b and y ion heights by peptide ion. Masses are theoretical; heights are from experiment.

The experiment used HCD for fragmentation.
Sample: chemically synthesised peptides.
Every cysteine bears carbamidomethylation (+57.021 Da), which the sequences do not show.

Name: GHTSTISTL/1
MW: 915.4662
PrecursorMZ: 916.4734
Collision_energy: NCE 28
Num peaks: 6
195.088 53 b2
296.135 56 b3
484.215 60 b5
597.299 100 b6
684.331 60 b7
785.379 43 b8

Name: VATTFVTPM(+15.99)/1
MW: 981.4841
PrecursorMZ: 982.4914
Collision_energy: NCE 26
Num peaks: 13
166.053 4 y1
263.106 100 y2
272.160 2 b3
364.154 71 y3
373.208 5 b4
463.222 8 y4
520.277 30 b5
610.291 5 y5
619.345 24 b6
711.338 2 y6
720.393 38 b7
812.386 1 y7
817.445 3 b8

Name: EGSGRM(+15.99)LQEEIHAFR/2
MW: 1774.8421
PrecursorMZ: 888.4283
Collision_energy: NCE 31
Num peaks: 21
175.119 91 y1
322.187 18 y2
393.224 35 y3
487.226 36 b5
530.283 43 y4
643.367 64 y5
645.319 8 y10²⁺
692.320 27 b12²⁺
727.838 16 b13²⁺
772.410 50 y6
795.396 7 y13²⁺
801.372 7 b14²⁺
823.907 100 y14²⁺
901.453 27 y7
1004.447 12 b9
1029.511 21 y8
1133.489 22 b10
1142.595 29 y9
1246.573 17 b11
1289.631 13 y10
1601.738 9 b14

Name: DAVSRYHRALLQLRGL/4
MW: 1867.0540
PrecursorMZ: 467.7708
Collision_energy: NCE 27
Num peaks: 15
132.102 20 y1
187.071 10 b2
189.123 1 y2
286.140 1 b3
345.224 2 y3
390.544 2 b10³⁺
458.309 8 y4
470.925 1 b12³⁺
499.304 1 y12³⁺
528.314 38 y13³⁺
561.337 100 y14³⁺
585.016 12 y15³⁺
586.367 6 y5
641.854 6 b11²⁺
670.401 1 y11²⁺

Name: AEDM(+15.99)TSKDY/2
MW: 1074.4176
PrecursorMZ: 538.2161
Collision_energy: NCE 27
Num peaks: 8
182.081 29 y1
201.087 53 b2
297.108 21 y2
316.114 21 b3
613.283 27 y5
779.324 21 b7
875.345 100 y7
894.351 32 b8

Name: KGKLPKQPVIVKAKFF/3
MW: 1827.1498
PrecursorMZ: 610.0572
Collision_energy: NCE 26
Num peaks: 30
166.086 27 y1
186.124 5 b2
313.155 24 y2
314.219 4 b3
326.729 8 b6²⁺
390.758 92 b7²⁺
426.771 8 y7²⁺
427.303 16 b4
439.285 13 b8²⁺
441.250 5 y3
488.819 68 b9²⁺
512.287 11 y4
524.831 100 y9²⁺
545.361 44 b10²⁺
588.861 5 y10²⁺
594.895 19 b11²⁺
640.382 15 y5
652.450 22 b6
658.942 8 b12²⁺
694.461 12 b13²⁺
701.434 27 y12²⁺
739.450 25 y6
757.977 10 y13²⁺
758.508 18 b14²⁺
780.509 33 b7
832.043 6 b15²⁺
850.535 24 y15²⁺
852.534 31 y7
951.603 6 y8
1048.655 34 y9

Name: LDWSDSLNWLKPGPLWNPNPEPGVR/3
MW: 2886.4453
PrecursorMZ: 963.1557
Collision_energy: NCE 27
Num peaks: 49
175.119 5 y1
229.118 10 b2
327.682 4 y6²⁺
331.209 1 y3
384.704 2 y7²⁺
415.198 12 b3
428.262 38 y4
433.230 35 y8²⁺
490.251 8 y9²⁺
502.230 9 b4
557.304 2 y5
583.291 1 y10²⁺
617.257 8 b5
654.357 49 y6
688.359 6 y12²⁺
704.289 9 b6
716.870 2 y13²⁺
756.878 2 b13²⁺
765.397 75 y14²⁺
768.400 8 y7
805.404 1 b14²⁺
817.373 10 b7
829.444 50 y15²⁺
861.946 1 b15²⁺
865.453 100 y8
885.986 26 y16²⁺
931.416 9 b8
954.986 1 b16²⁺
979.026 19 y17²⁺
979.496 46 y9
1012.007 3 b17²⁺
1036.047 29 y18²⁺
1092.589 13 y19²⁺
1117.495 11 b9
1136.105 12 y20²⁺
1165.575 9 y10
1193.619 12 y21²⁺
1230.579 11 b10
1230.603 11 b21²⁺
1237.135 19 y22²⁺
1278.659 1 y11
1330.174 4 y23²⁺
1358.674 3 b11
1375.712 2 y12
1387.688 4 y24²⁺
1432.733 1 y13
1512.748 2 b13
1529.786 16 y14
1722.885 2 b15

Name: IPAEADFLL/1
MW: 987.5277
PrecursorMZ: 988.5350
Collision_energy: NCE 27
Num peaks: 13
211.144 6 b2
245.186 2 y2
282.181 3 b3
392.254 1 y3
411.224 16 b4
482.261 19 b5
578.318 1 y5
597.288 45 b6
707.361 4 y6
744.356 100 b7
778.398 1 y7
857.440 72 b8
875.451 23 y8

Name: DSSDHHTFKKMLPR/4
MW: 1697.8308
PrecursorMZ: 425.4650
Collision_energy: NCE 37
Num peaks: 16
175.119 100 y1
203.066 8 b2
272.172 51 y2
322.699 4 y5²⁺
340.125 8 b6²⁺
385.256 24 y3
386.747 4 y6²⁺
432.245 8 y10³⁺
499.598 3 y12³⁺
510.805 5 y8²⁺
516.296 68 y4
579.334 7 y9²⁺
644.391 33 y5
772.486 7 y6
919.555 4 y7
1020.602 6 y8

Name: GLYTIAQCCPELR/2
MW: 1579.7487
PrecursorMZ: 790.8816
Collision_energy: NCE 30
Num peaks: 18
171.113 6 b2
175.119 9 y1
288.203 12 y2
334.176 12 b3
435.224 19 b4
481.713 1 y7²⁺
514.298 20 y4
517.231 2 y8²⁺
548.308 2 b5
573.773 1 y9²⁺
619.345 1 b6
674.329 16 y5
834.360 34 y6
962.418 39 y7
1033.455 100 y8
1146.539 22 y9
1247.587 17 y10
1410.650 2 y11

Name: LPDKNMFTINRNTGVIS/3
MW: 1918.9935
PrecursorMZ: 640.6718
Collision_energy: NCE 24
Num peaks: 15
106.050 7 y1
211.144 1 b2
219.134 14 y2
326.171 1 b3
423.713 1 b7²⁺
530.778 1 b9²⁺
568.309 4 b5
587.800 2 b10²⁺
722.872 1 b12²⁺
773.396 1 b13²⁺
801.906 19 b14²⁺
851.441 100 b15²⁺
860.458 5 y8
907.983 15 b16²⁺
947.466 1 b8

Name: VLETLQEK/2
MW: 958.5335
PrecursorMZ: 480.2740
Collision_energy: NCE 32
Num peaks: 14
147.113 4 y1
213.160 42 b2
259.153 1 y4²⁺
276.155 13 y2
309.676 1 y5²⁺
342.202 2 b3
404.214 17 y3
430.740 2 y7²⁺
443.250 1 b4
517.298 16 y4
556.334 1 b5
618.346 42 y5
747.388 100 y6
860.472 31 y7